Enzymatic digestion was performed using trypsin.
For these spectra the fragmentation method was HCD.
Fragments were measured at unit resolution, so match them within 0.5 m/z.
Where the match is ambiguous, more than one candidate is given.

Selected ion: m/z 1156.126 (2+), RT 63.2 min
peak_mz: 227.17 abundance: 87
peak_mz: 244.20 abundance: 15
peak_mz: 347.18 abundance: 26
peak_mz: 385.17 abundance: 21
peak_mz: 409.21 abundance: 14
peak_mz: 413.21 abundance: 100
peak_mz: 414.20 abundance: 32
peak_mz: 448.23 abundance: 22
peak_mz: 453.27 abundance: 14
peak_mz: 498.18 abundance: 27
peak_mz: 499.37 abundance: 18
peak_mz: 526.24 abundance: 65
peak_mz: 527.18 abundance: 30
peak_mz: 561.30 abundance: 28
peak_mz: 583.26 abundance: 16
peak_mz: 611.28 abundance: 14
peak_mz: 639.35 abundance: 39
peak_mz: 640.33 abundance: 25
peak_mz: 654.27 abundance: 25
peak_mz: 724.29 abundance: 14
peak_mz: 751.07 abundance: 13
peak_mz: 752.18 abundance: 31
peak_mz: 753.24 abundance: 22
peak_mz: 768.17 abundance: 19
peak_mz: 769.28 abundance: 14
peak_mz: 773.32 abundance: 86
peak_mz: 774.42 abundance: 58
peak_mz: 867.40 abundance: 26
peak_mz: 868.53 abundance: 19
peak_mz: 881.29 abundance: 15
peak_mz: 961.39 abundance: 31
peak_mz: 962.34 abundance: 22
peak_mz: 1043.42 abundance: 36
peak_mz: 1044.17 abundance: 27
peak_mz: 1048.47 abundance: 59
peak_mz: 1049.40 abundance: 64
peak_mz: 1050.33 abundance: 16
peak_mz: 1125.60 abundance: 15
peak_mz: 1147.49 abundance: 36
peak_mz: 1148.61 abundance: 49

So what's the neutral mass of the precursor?
Neutral mass = 2 × (m/z − 1.00728) = 2310.237 Da.

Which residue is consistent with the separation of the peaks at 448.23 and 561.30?
Measured gap 113.07 versus residue mass 113.08: a match to leucine or isoleucine (L/I).

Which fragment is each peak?
  347.18 y3+
  448.23 y4+
  561.30 y5+
  773.32 y7+
  961.39 y9+
  1048.47 y10+
  1043.42 y20++
  227.17 b2+
  453.27 b4+
  639.35 b5+
  611.28 a5+
  724.29 a6+
  752.18 y15++ or b6+
  962.34 y9+ isotope

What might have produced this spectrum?
ILPEWLGANVAVSGMPDLTSLK (confidence 99%)

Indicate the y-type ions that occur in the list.
y3, y4, y5, y7, y9, y10 and y20.

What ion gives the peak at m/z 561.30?
Peak m/z 561.30 -> y5+: the last 5 residues (LTSLK), charge 1+.

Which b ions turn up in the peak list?
b2, b4 and b5.